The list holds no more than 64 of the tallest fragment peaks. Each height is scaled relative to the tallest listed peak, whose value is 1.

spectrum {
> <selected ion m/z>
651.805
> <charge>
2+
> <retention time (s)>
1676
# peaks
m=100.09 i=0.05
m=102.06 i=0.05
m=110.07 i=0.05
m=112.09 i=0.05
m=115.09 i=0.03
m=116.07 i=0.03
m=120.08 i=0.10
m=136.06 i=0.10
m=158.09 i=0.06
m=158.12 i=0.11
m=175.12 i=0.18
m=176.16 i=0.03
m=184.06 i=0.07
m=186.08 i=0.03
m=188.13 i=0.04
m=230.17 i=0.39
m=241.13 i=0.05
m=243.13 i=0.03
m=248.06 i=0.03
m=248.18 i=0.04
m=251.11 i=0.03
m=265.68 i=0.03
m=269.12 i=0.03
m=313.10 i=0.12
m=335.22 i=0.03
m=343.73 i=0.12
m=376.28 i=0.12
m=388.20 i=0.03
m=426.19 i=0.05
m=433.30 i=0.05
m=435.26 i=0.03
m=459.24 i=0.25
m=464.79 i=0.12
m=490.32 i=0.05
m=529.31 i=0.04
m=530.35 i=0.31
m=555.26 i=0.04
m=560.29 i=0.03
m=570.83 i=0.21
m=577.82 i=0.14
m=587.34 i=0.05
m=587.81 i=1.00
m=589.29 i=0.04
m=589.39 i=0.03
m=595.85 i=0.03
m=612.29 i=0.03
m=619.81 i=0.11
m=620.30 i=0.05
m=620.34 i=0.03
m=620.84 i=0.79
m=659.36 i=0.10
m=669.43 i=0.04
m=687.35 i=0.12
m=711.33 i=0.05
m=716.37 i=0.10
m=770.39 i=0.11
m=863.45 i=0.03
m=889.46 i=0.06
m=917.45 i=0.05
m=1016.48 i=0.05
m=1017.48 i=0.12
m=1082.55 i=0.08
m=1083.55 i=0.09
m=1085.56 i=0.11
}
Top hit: [+229.1629]-GGDEVM[+15.9949]FM[+15.9949]R (prob. 0.90)
Molecular formula: C51[13C]4H88N13[15N]O18S2
Calculated mass: 1301.5947 Da
Intensity explained: 24%
Observed mass: 1301.595 Da
Fragment ions:
m/z 175.12: y1
m/z 459.24: b3
m/z 687.35: b5
m/z 158.09: y1-NH3
m/z 770.39: b6-CH4SO
m/z 917.45: b7-CH4SO
m/z 659.36: a5
m/z 619.81: parent-CH4SO++
m/z 102.06: immonium E
m/z 112.09: immonium R-NH3
m/z 120.08: immonium F
m/z 230.17: whole tag

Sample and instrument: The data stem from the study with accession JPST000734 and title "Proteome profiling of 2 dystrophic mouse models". The sample is from Mus musculus. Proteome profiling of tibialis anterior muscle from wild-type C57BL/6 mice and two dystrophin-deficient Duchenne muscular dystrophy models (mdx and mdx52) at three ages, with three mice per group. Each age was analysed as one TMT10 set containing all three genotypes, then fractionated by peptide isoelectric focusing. Conditions of this sample: strain: C57BL/6 background; material: tibialis anterior muscle; health: mixed: healthy and Duchenne muscular dystrophy models; time: 16 weeks of age; multiplexed genotypes: wild type, mdx, mdx52 (3 mice each); fraction: IEF fraction 33. For digestion, trypsin was used. Instrument used: Q Exactive. Fragmentation used: HCD.